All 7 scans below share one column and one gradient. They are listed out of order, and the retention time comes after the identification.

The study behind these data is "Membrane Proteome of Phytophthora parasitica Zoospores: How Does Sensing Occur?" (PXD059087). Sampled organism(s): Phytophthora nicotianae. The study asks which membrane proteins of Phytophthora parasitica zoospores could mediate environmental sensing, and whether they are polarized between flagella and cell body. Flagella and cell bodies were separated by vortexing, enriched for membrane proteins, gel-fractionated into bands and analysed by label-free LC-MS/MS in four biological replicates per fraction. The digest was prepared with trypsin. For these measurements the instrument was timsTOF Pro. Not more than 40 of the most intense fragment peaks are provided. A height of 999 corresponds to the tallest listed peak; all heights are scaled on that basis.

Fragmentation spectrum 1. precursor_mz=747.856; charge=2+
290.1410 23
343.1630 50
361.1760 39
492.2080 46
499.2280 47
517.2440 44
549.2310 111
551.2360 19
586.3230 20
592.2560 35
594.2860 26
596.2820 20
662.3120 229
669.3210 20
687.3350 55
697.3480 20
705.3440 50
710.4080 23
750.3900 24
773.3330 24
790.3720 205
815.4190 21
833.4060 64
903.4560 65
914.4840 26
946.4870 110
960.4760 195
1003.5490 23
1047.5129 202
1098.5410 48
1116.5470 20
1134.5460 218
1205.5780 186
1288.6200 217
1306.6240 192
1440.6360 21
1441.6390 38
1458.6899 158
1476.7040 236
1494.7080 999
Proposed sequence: TSTASSGLQLGSDDR
Conf.: 99%
Also possible: -
Peaks accounted for:
290.1410 23 y2
343.1630 50 b4-H2O
361.1760 39 b4
492.2080 46 y4
499.2280 47 unknown
517.2440 44 unknown
549.2310 111 y5
551.2360 19 unknown
586.3230 20 unknown
592.2560 35 b7
594.2860 26 y12-H2O²⁺
596.2820 20 unknown
662.3120 229 y6
669.3210 20 unknown
687.3350 55 b8-H2O
697.3480 20 unknown
705.3440 50 b8
710.4080 23 unknown
750.3900 24 unknown
773.3330 24 y7-NH3
790.3720 205 y7
815.4190 21 unknown
833.4060 64 b9
903.4560 65 y8
914.4840 26 unknown
946.4870 110 b10
960.4760 195 y9
1003.5490 23 unknown
1047.5129 202 y10
1098.5410 48 unknown
1116.5470 20 y11-H2O
1134.5460 218 y11
1205.5780 186 b13
1288.6200 217 y13-H2O
1306.6240 192 y13
1440.6360 21 unknown
1441.6390 38 unknown
1458.6899 158 unknown
1476.7040 236 unknown
1494.7080 999 p
Eluted at 14.5 min

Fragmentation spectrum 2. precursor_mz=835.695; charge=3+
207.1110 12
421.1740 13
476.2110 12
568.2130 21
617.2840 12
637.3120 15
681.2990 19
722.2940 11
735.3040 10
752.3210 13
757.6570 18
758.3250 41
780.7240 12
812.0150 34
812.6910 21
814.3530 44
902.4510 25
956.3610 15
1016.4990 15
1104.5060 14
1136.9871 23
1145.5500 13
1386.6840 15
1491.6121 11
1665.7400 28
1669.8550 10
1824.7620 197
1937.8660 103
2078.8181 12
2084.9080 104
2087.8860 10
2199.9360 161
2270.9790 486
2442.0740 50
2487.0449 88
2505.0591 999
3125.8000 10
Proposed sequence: AYADM[Oxidation]IC[Carbamidomethyl]DM[Dioxidation]LGAENPC[Carbamidomethyl]HVYVK
Conf.: 90%
Also possible: -
Peaks accounted for:
207.1110 12 a2
421.1740 13 b4
476.2110 12 unknown
568.2130 21 b5
617.2840 12 unknown
637.3120 15 y11²⁺
681.2990 19 b6
722.2940 11 unknown
735.3040 10 unknown
752.3210 13 unknown
757.6570 18 unknown
758.3250 41 unknown
780.7240 12 unknown
812.0150 34 y20³⁺
812.6910 21 unknown
814.3530 44 unknown
902.4510 25 y7
956.3610 15 b8
1016.4990 15 y8
1104.5060 14 unknown
1136.9871 23 unknown
1145.5500 13 y9
1386.6840 15 y12
1491.6121 11 unknown
1665.7400 28 unknown
1669.8550 10 unknown
1824.7620 197 y15
1937.8660 103 y16
2078.8181 12 b18-H2O
2084.9080 104 y17
2087.8860 10 unknown
2199.9360 161 y18
2270.9790 486 y19
2442.0740 50 unknown
2487.0449 88 unknown
2505.0591 999 unknown
3125.8000 10 unknown
Eluted at 28.8 min

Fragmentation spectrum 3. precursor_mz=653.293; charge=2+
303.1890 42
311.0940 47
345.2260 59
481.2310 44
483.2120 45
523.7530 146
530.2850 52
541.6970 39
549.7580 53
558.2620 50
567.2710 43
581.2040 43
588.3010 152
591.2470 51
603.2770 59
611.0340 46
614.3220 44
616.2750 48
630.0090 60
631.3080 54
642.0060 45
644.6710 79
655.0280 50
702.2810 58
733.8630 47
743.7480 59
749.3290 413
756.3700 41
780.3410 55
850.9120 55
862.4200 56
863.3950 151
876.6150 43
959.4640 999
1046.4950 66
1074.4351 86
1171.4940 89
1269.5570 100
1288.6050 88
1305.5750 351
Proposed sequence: DGSSPIC[Carbamidomethyl]EDIGR
Conf.: 99%
Also possible: -
Peaks accounted for:
303.1890 42 unknown
311.0940 47 unknown
345.2260 59 y3
481.2310 44 unknown
483.2120 45 unknown
523.7530 146 y9²⁺
530.2850 52 unknown
541.6970 39 unknown
549.7580 53 unknown
558.2620 50 y10-H2O²⁺
567.2710 43 y10²⁺
581.2040 43 unknown
588.3010 152 unknown
591.2470 51 unknown
603.2770 59 unknown
611.0340 46 unknown
614.3220 44 unknown
616.2750 48 unknown
630.0090 60 unknown
631.3080 54 unknown
642.0060 45 unknown
644.6710 79 unknown
655.0280 50 unknown
702.2810 58 unknown
733.8630 47 unknown
743.7480 59 unknown
749.3290 413 y6
756.3700 41 unknown
780.3410 55 unknown
850.9120 55 unknown
862.4200 56 y7
863.3950 151 unknown
876.6150 43 unknown
959.4640 999 y8
1046.4950 66 y9
1074.4351 86 b10
1171.4940 89 unknown
1269.5570 100 unknown
1288.6050 88 unknown
1305.5750 351 p
Eluted at 19.4 min

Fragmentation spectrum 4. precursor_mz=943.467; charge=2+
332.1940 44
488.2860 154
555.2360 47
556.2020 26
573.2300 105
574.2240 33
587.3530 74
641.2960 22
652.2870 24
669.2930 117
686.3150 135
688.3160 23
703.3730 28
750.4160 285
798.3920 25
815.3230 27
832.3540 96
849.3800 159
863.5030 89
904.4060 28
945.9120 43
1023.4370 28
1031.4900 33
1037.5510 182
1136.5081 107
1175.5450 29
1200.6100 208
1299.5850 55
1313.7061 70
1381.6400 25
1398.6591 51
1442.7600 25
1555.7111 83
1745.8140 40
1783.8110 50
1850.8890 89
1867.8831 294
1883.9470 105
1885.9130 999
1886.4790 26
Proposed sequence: DTNNQLYC[Propionamide]IYVGVGQK
Conf.: 90%
Also possible: -
Peaks accounted for:
332.1940 44 y3
488.2860 154 y5
555.2360 47 unknown
556.2020 26 b5-NH3
573.2300 105 b5
574.2240 33 unknown
587.3530 74 y6
641.2960 22 unknown
652.2870 24 unknown
669.2930 117 b6-NH3
686.3150 135 b6
688.3160 23 unknown
703.3730 28 unknown
750.4160 285 y7
798.3920 25 unknown
815.3230 27 unknown
832.3540 96 b7-NH3
849.3800 159 b7
863.5030 89 y8
904.4060 28 unknown
945.9120 43 unknown
1023.4370 28 b8
1031.4900 33 unknown
1037.5510 182 y9
1136.5081 107 b9
1175.5450 29 unknown
1200.6100 208 y10
1299.5850 55 b10
1313.7061 70 y11
1381.6400 25 b11-NH3
1398.6591 51 b11
1442.7600 25 unknown
1555.7111 83 unknown
1745.8140 40 unknown
1783.8110 50 unknown
1850.8890 89 unknown
1867.8831 294 unknown
1883.9470 105 unknown
1885.9130 999 p
1886.4790 26 unknown
Eluted at 31.9 min

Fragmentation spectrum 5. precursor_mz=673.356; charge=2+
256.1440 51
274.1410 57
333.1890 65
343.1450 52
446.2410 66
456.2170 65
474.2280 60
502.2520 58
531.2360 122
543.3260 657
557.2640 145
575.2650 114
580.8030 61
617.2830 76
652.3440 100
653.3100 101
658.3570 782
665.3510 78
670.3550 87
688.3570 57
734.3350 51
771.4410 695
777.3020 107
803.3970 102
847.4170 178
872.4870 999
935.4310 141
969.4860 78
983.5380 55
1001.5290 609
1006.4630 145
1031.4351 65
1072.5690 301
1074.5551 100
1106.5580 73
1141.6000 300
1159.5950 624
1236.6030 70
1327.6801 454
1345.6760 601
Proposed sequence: SVSAETIDPLSAR
Conf.: 99%
Also possible: -
Peaks accounted for:
256.1440 51 unknown
274.1410 57 b3
333.1890 65 y3
343.1450 52 unknown
446.2410 66 unknown
456.2170 65 b5-H2O
474.2280 60 b5
502.2520 58 unknown
531.2360 122 unknown
543.3260 657 y5
557.2640 145 b6-H2O
575.2650 114 b6
580.8030 61 unknown
617.2830 76 unknown
652.3440 100 unknown
653.3100 101 unknown
658.3570 782 y6
665.3510 78 unknown
670.3550 87 unknown
688.3570 57 b7
734.3350 51 unknown
771.4410 695 y7
777.3020 107 unknown
803.3970 102 unknown
847.4170 178 unknown
872.4870 999 y8
935.4310 141 unknown
969.4860 78 unknown
983.5380 55 unknown
1001.5290 609 y9
1006.4630 145 unknown
1031.4351 65 unknown
1072.5690 301 y10
1074.5551 100 unknown
1106.5580 73 unknown
1141.6000 300 y11-H2O
1159.5950 624 y11
1236.6030 70 unknown
1327.6801 454 unknown
1345.6760 601 unknown
Eluted at 25.6 min

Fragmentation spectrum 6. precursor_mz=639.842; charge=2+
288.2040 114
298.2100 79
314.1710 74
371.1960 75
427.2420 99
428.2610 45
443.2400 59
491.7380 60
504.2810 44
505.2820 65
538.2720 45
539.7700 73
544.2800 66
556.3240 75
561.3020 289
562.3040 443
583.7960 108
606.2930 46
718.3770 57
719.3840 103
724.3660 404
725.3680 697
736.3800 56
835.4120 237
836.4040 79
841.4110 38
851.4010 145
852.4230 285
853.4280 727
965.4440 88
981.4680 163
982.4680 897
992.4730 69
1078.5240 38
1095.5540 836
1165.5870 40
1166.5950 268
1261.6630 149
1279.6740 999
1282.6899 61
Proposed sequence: IALQ[Deamidated]QYGTDIR
Conf.: 99%
Also possible: -
Peaks accounted for:
288.2040 114 y2
298.2100 79 b3
314.1710 74 unknown
371.1960 75 unknown
427.2420 99 unknown
428.2610 45 unknown
443.2400 59 unknown
491.7380 60 unknown
504.2810 44 y4
505.2820 65 unknown
538.2720 45 unknown
539.7700 73 unknown
544.2800 66 y5-NH3
556.3240 75 unknown
561.3020 289 y5
562.3040 443 unknown
583.7960 108 unknown
606.2930 46 unknown
718.3770 57 b6
719.3840 103 unknown
724.3660 404 y6
725.3680 697 unknown
736.3800 56 unknown
835.4120 237 unknown
836.4040 79 unknown
841.4110 38 unknown
851.4010 145 unknown
852.4230 285 y7
853.4280 727 unknown
965.4440 88 unknown
981.4680 163 y8
982.4680 897 unknown
992.4730 69 unknown
1078.5240 38 unknown
1095.5540 836 unknown
1165.5870 40 y10
1166.5950 268 unknown
1261.6630 149 unknown
1279.6740 999 unknown
1282.6899 61 unknown
Eluted at 24.8 min

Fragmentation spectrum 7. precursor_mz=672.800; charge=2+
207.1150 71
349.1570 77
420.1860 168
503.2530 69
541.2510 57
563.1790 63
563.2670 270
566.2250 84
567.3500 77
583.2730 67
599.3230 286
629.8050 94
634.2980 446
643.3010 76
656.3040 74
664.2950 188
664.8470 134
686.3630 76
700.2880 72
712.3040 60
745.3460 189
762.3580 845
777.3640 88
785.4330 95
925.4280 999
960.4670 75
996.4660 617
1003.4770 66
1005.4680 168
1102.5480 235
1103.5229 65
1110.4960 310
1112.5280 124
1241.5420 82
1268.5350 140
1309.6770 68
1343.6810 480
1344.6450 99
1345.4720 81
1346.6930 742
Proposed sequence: SFNAYQAC[Carbamidomethyl]LDR
Conf.: 99%
Also possible: -
Peaks accounted for:
207.1150 71 a2
349.1570 77 b3
420.1860 168 b4
503.2530 69 unknown
541.2510 57 unknown
563.1790 63 unknown
563.2670 270 y4
566.2250 84 b5-NH3
567.3500 77 unknown
583.2730 67 unknown
599.3230 286 unknown
629.8050 94 unknown
634.2980 446 y5
643.3010 76 unknown
656.3040 74 unknown
664.2950 188 p-NH3²⁺
664.8470 134 unknown
686.3630 76 unknown
700.2880 72 unknown
712.3040 60 unknown
745.3460 189 y6-NH3
762.3580 845 y6
777.3640 88 unknown
785.4330 95 unknown
925.4280 999 y7
960.4670 75 unknown
996.4660 617 y8
1003.4770 66 unknown
1005.4680 168 unknown
1102.5480 235 unknown
1103.5229 65 unknown
1110.4960 310 y9
1112.5280 124 unknown
1241.5420 82 unknown
1268.5350 140 unknown
1309.6770 68 unknown
1343.6810 480 unknown
1344.6450 99 unknown
1345.4720 81 unknown
1346.6930 742 unknown
Eluted at 20.2 min